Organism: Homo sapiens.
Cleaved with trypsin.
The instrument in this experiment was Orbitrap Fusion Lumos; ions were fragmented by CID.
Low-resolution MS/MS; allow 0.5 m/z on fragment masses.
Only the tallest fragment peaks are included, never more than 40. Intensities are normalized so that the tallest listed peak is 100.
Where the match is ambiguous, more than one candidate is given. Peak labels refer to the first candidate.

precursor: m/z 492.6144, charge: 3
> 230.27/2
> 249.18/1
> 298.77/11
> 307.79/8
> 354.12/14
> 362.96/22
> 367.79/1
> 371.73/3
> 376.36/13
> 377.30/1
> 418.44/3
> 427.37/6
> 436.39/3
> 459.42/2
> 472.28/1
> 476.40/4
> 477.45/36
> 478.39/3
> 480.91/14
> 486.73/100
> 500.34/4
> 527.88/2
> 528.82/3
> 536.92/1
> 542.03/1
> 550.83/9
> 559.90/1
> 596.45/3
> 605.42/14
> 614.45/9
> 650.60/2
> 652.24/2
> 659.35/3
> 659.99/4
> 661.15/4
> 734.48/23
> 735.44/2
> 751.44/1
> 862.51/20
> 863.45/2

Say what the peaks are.
376.36,y1
477.45,y2
614.45,y3
307.79,y3++
371.73,y4++
436.39,y5++
476.40,b2
605.42,b3
734.48,b4
862.51,b5
500.34,b6++
459.42,y2-H2O
596.45,y3-H2O
362.96,y4-H2O++
427.37,y5-H2O++
486.73,p-H2O+++
478.39,y2 M+1
735.44,b4 M+1
863.45,b5 M+1

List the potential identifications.
[TMT6plex]-FVEEQHTK[TMT6plex]
Confidence: firm